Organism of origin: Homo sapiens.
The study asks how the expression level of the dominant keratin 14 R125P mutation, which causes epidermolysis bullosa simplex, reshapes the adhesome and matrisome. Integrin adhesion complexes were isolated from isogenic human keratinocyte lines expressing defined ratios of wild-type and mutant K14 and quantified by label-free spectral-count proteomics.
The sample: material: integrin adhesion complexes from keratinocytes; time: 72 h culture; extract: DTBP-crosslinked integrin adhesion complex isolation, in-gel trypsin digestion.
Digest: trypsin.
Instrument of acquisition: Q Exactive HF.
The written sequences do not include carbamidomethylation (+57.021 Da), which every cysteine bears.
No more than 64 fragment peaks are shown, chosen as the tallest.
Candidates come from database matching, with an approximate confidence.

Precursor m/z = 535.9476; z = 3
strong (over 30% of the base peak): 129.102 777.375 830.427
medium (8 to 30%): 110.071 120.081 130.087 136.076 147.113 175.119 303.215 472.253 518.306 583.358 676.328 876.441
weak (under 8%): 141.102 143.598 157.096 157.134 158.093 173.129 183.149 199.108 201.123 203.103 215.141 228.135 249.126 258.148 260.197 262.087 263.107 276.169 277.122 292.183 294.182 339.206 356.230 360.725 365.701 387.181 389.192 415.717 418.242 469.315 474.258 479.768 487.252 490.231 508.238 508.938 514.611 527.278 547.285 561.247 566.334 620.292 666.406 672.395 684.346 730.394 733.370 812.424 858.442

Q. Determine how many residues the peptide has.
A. It has 14 residues.

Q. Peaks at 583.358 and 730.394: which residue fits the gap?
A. The residue mass of methionine (M) with oxidation is 147.035, which matches the gap of 147.036.

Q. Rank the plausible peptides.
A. KGVAINM(+15.99)VTEEDKR (prob. 0.99)

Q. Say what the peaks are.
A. y1 at 175.12 | y2 at 303.22 | y3 at 418.24 | y4 at 547.29 | y5 at 676.33 | y6 at 777.38 | y6++ at 389.19 | y7 at 876.44 | b4 at 356.23 | b5 at 469.32 | b6 at 583.36 | b6++ at 292.18 | b7 at 730.39 | b7++ at 365.70 | y1-NH3 at 158.09 | y2-NH3++ at 143.60 | y7-H2O at 858.44 | b4-NH3 at 339.21 | b6-NH3 at 566.33 | int GVA at 228.14

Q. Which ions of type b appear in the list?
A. b4, b5, b6 and b7.

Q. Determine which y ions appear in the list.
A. y1, y2, y3, y4, y5, y6 and y7.

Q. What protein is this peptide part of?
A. Eukaryotic initiation factor 4A-I (EIF4A1, P60842), residues 369 to 382.